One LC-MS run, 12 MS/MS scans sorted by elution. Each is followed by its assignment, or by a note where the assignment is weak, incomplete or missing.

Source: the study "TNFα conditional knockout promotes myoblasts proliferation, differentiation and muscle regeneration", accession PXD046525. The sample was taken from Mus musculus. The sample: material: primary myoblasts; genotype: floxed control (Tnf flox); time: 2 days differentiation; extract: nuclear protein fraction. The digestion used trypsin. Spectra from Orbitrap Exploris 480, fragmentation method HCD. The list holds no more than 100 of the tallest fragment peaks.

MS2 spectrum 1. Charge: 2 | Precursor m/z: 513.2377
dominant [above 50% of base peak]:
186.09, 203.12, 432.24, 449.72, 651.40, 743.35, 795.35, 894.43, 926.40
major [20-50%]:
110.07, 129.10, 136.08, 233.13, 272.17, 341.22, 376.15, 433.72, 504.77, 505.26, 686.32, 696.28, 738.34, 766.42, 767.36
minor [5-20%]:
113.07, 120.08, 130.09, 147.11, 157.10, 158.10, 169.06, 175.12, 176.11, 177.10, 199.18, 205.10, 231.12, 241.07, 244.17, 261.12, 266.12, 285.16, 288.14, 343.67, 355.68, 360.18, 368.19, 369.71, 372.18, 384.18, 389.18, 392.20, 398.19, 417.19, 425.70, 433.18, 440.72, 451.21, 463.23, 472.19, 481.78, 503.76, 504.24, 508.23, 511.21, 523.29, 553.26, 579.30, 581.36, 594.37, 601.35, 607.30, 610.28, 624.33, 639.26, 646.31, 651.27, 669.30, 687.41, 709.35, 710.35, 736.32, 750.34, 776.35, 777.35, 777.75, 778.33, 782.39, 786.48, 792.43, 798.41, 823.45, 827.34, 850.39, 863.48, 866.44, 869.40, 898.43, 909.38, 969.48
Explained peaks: none made
Sequence: unknown

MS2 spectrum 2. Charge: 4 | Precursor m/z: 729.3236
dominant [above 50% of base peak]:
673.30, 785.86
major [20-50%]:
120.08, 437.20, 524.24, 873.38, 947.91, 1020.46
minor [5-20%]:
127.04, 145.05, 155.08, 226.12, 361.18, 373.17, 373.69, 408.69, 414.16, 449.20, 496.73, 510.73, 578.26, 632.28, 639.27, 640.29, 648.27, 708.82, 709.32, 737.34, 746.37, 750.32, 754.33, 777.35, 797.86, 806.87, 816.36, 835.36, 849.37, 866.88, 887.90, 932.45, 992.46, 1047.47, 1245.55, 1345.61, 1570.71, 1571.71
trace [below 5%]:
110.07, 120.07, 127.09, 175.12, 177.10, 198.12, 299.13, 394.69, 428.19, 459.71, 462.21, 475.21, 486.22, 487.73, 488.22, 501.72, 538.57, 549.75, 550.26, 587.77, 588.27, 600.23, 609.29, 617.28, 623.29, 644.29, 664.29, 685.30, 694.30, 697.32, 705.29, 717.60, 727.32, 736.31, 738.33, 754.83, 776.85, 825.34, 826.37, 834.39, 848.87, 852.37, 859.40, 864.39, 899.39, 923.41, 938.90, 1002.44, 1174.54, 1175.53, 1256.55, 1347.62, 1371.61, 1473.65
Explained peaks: none made
Sequence: unassigned

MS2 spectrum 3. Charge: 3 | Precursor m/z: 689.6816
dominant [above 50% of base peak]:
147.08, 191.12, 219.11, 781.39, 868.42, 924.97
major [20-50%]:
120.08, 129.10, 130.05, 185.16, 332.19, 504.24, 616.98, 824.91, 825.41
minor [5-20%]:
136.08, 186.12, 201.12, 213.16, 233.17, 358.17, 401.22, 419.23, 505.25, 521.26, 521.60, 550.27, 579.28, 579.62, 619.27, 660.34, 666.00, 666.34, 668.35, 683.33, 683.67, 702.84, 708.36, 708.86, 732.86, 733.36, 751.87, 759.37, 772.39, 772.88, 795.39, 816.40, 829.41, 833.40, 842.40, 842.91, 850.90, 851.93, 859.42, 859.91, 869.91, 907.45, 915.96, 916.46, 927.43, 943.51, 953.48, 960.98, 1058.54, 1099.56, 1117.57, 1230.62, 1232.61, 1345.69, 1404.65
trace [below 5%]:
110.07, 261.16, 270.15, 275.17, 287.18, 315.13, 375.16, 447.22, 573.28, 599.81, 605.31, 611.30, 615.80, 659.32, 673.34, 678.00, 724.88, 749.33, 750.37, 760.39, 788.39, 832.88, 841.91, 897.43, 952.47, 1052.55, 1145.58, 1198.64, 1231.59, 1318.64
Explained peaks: none made
Sequence: none found

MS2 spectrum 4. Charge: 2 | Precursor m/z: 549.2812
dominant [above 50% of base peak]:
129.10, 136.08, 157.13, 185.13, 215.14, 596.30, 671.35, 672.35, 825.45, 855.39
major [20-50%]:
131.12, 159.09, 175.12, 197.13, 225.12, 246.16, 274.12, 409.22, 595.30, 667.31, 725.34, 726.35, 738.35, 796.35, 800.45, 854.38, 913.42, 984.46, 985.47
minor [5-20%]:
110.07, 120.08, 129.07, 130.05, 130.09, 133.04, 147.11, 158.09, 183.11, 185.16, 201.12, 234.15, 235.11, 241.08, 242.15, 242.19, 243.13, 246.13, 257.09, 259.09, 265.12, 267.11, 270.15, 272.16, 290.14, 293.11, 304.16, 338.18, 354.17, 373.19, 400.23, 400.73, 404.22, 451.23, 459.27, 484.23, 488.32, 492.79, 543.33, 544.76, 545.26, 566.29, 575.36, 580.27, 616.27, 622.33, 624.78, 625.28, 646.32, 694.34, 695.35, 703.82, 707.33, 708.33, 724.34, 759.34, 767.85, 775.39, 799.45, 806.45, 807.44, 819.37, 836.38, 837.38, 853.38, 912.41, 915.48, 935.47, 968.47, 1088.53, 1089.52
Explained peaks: none made
Sequence: none found

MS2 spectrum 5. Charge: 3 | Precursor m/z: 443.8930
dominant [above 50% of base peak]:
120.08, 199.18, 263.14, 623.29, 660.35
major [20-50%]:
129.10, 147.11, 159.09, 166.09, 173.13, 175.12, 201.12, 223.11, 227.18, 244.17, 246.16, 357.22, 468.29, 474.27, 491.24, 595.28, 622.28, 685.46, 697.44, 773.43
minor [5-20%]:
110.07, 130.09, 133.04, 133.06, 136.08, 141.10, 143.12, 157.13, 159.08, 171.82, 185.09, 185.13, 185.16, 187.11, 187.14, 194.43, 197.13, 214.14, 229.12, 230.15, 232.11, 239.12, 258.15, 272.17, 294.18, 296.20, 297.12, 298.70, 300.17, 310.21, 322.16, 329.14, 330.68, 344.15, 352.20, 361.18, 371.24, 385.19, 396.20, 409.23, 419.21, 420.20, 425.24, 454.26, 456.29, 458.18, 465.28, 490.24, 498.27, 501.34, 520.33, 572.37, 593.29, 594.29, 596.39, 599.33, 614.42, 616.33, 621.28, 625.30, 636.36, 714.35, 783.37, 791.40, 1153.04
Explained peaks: none made
Sequence: no confident match

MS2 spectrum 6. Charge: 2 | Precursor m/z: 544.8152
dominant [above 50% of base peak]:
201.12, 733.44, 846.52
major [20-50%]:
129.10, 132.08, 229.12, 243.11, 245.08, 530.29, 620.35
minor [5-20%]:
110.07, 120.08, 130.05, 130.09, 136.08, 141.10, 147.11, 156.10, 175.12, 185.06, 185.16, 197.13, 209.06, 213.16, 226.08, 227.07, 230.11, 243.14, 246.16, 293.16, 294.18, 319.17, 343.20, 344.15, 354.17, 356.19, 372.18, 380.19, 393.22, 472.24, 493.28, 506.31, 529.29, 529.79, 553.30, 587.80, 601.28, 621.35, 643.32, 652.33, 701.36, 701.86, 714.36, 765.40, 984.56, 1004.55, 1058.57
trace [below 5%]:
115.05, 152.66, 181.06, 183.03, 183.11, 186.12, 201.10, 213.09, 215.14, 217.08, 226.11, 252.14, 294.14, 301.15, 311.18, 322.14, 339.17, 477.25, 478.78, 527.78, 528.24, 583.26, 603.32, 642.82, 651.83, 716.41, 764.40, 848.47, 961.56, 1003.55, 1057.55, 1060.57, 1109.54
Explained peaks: none made
Sequence: not identified

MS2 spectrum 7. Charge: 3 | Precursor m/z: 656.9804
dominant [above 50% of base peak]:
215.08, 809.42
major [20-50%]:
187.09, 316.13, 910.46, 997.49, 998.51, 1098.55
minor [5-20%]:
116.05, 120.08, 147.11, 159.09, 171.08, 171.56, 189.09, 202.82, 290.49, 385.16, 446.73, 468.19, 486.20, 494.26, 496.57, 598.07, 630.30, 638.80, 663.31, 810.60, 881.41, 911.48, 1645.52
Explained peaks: none made
Sequence: unidentified

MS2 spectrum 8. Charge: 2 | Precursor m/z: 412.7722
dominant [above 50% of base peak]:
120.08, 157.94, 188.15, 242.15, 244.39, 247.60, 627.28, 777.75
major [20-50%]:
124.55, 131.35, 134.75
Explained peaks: none made
Sequence: unassigned

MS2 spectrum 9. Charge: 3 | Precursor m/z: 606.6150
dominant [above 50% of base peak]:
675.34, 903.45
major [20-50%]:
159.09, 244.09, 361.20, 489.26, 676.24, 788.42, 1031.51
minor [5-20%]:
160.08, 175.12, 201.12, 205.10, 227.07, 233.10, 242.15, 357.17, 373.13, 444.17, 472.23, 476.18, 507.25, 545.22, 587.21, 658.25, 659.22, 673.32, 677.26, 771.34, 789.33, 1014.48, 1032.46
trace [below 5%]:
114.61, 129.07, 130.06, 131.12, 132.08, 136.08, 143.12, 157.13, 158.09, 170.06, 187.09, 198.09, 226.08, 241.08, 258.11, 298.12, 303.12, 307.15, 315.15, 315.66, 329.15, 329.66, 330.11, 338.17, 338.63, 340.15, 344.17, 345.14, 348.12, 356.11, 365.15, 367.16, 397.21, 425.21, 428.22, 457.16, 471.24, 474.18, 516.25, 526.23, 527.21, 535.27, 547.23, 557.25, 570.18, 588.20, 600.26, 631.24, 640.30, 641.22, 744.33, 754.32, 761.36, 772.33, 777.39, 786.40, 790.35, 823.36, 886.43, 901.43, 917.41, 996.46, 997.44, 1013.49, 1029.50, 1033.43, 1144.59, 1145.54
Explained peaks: none made
Sequence: no peptide assigned
A peptide near this m/z would explain some peaks: MTDQEAIQDLWQWR, 3+, precursor 607.28. Ions: 175.12: y1 | 233.10: b2 | 348.12: b3 | 361.20: y2 | 476.18: b4 | 489.26: y3 | 675.34: y4 | 788.42: y5 | 903.45: y6 | 917.41: b8 | 1031.51: y7 | 1144.59: y8

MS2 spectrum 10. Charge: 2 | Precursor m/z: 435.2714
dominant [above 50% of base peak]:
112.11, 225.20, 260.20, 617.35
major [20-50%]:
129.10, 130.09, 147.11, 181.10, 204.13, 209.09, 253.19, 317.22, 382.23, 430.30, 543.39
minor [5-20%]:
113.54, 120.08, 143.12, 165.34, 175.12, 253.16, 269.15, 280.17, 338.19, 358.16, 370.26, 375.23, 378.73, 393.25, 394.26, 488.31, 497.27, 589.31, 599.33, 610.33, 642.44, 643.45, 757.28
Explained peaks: none made
Sequence: unidentified

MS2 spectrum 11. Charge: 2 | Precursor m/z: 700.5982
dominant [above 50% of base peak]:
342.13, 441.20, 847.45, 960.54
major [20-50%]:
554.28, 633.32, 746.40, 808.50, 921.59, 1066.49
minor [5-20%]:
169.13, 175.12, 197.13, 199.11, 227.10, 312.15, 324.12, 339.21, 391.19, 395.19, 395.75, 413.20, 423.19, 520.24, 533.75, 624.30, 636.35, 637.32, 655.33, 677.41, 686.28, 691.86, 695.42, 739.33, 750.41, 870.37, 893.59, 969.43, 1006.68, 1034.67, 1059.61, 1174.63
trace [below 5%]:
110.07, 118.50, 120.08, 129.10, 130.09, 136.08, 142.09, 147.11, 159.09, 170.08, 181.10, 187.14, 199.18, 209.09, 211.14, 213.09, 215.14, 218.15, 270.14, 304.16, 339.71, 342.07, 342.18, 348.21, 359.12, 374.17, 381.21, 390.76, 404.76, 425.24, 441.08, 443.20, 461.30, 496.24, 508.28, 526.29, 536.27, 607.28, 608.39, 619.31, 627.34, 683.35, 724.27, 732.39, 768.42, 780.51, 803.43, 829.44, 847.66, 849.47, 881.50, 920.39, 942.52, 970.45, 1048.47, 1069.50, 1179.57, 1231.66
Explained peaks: none made
Sequence: no reliable match

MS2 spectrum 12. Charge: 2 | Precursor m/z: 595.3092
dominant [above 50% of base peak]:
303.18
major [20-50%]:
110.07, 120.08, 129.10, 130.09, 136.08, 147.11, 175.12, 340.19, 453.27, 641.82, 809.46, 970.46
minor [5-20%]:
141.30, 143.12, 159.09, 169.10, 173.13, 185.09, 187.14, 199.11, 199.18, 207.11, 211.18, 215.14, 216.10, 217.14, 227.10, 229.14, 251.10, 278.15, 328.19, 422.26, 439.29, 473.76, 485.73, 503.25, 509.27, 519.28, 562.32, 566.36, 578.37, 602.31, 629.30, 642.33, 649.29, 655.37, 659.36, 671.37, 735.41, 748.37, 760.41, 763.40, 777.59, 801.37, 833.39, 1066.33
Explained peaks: none made
Sequence: none found